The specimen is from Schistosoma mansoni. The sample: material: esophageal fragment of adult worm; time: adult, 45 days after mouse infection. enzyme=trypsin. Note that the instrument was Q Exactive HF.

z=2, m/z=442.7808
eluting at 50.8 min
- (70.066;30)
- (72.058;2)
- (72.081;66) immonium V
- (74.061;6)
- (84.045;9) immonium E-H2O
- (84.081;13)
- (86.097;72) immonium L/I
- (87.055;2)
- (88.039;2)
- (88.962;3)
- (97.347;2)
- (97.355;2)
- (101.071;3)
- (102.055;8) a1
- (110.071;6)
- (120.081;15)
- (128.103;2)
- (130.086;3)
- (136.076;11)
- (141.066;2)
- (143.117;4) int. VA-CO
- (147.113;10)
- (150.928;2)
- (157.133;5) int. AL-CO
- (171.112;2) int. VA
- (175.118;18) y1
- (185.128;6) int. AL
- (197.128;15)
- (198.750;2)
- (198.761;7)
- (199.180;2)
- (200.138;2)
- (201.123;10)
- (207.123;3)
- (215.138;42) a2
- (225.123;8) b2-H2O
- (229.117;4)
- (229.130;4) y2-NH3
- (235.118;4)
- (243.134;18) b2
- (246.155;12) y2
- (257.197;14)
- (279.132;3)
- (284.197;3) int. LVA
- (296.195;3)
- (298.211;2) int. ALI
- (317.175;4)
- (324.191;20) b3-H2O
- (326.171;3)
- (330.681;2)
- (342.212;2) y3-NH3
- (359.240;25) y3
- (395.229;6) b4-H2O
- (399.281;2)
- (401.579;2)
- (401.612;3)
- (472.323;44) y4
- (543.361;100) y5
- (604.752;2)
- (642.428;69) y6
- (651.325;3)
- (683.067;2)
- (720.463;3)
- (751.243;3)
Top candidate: ELVALIAR (99%)
Chemical formula: C40H73N11O11; Calculated monoisotopic mass: 883.5491 Da; Precursor error: -2.3 ppm; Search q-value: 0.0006; Stretches of unproven order: E1-L2